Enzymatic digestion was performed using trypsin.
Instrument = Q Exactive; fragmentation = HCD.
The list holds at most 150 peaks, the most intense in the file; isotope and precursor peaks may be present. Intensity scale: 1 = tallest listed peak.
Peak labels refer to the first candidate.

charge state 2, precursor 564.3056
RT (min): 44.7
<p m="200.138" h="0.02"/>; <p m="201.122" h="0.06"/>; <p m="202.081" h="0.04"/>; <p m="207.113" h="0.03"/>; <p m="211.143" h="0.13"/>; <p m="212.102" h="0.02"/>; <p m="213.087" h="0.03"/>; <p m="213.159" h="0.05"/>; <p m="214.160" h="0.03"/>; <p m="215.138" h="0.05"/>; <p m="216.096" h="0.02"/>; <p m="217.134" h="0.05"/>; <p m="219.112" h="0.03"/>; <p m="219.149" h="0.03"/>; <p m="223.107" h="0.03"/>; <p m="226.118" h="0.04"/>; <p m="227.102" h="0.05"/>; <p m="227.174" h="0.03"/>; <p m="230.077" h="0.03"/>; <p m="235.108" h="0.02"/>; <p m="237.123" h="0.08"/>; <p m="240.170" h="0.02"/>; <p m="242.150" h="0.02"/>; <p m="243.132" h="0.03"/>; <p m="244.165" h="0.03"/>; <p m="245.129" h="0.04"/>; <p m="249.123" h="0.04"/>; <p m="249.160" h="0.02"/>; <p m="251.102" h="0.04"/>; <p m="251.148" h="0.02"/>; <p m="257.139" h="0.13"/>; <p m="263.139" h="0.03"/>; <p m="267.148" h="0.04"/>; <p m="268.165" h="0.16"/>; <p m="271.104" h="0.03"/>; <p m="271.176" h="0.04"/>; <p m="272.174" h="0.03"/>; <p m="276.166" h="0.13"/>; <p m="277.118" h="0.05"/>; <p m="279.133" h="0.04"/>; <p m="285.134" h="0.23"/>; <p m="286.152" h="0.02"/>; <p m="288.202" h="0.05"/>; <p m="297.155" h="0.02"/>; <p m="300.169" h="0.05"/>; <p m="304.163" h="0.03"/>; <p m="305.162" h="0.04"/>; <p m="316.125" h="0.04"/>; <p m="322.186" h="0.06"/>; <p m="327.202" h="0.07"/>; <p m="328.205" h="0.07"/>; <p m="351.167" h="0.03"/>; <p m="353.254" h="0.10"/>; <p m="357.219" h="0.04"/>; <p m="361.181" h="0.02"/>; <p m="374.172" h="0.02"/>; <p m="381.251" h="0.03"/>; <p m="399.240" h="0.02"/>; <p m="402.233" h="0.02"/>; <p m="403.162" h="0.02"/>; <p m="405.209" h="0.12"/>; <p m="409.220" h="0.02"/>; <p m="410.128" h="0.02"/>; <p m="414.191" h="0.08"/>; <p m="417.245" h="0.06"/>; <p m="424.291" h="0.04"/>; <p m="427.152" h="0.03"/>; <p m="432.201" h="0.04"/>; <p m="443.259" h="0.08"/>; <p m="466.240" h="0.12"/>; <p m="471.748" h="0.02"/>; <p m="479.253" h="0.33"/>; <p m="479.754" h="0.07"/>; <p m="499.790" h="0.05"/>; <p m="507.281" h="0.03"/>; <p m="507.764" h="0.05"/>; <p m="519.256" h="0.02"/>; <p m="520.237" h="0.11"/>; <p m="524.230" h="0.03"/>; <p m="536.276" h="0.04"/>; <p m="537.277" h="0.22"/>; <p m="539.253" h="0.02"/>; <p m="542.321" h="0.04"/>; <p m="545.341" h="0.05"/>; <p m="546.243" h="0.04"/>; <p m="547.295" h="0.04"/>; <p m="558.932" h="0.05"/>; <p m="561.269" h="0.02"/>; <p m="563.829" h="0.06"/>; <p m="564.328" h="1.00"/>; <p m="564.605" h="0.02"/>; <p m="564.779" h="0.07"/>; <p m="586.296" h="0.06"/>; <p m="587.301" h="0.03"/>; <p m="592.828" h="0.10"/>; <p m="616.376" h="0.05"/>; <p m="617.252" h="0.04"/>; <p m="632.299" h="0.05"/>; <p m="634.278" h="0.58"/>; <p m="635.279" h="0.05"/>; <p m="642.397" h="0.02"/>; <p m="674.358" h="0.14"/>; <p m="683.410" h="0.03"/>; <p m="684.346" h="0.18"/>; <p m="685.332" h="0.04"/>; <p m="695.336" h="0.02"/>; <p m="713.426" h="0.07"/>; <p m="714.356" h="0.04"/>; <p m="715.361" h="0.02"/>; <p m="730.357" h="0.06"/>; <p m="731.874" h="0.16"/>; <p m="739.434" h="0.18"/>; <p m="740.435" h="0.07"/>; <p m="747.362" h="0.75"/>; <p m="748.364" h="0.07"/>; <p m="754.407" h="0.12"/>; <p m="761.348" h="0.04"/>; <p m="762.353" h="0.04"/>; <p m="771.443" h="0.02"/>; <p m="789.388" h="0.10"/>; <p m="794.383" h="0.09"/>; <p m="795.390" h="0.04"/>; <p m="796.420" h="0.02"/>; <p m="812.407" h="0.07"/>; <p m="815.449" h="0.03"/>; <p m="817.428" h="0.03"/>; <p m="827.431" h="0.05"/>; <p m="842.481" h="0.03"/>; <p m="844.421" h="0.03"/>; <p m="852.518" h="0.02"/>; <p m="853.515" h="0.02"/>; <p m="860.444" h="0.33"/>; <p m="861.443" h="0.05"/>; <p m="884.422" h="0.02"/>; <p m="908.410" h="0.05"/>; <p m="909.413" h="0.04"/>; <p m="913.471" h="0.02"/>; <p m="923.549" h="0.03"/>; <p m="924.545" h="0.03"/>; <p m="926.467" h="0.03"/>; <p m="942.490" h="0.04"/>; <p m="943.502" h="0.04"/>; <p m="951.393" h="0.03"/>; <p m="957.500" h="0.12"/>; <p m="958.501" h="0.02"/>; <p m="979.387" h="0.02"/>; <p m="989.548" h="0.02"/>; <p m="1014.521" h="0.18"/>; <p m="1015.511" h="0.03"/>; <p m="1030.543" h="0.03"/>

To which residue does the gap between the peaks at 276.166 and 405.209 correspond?
Between the peaks lies a gap of 129.043, matching glutamate (E), for which the residue mass is 129.043.

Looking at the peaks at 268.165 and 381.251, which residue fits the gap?
The gap comes to 113.086. The residue that fits is leucine or isoleucine (L/I), residue mass 113.084.

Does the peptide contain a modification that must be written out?
None to report.

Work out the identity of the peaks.
240.170 (a3+) | 268.165 (b3+) | 276.166 (y2+) | 353.254 (a4+) | 381.251 (b4+) | 405.209 (y3+) | 479.253 (y8++) | 479.754 (y8++ isotope) | 507.764 (y9++) | 520.237 (y4+) | 617.252 (y5-NH3+) | 634.278 (y5+) | 635.279 (y5+ isotope) | 747.362 (y6+) | 748.364 (y6+ isotope) | 860.444 (y7+) | 861.443 (y7+ isotope) | 957.500 (y8+) | 958.501 (y8+ isotope) | 1014.521 (y9+)

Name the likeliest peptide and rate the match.
LGPLINDETR [0.99]